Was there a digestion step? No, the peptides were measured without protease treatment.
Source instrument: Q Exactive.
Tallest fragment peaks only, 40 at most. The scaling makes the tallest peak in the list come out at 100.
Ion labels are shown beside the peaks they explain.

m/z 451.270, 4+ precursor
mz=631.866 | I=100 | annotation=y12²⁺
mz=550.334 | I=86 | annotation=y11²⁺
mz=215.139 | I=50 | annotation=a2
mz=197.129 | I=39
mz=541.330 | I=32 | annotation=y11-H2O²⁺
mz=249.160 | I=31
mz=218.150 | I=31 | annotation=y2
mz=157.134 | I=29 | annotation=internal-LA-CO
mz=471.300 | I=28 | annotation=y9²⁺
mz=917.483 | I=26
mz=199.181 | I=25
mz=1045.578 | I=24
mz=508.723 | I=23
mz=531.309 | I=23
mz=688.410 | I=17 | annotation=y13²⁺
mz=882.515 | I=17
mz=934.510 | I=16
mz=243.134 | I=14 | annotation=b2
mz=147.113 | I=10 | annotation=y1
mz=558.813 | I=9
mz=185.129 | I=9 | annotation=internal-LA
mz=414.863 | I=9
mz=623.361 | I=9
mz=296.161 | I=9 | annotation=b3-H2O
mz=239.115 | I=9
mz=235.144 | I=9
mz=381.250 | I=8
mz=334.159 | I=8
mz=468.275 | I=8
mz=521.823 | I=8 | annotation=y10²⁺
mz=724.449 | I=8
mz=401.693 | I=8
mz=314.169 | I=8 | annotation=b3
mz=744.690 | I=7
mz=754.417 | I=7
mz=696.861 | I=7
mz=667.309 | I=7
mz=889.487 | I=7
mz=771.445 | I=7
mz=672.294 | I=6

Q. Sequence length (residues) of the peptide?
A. It contains 17 residues.

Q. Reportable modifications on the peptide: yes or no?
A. None.

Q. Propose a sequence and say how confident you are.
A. ELALIYGTPRAATVKAK - 0.99

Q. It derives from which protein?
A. cAMP-dependent protein kinase type I-beta regulatory subunit (Prkar1b, P12849, Mus musculus), residues 202 to 218 (other genes whose proteins hold it: 1).

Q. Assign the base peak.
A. That's y12²⁺ at m/z 631.866, in other words the last 12 residues (YGTPRAATVKAK), charge 2+.

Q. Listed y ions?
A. y1, y2, y9, y10, y11, y12 and y13.

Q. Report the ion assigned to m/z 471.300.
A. The m/z 471.300 peak is y9²⁺, meaning the last 9 residues (PRAATVKAK), charge 2+.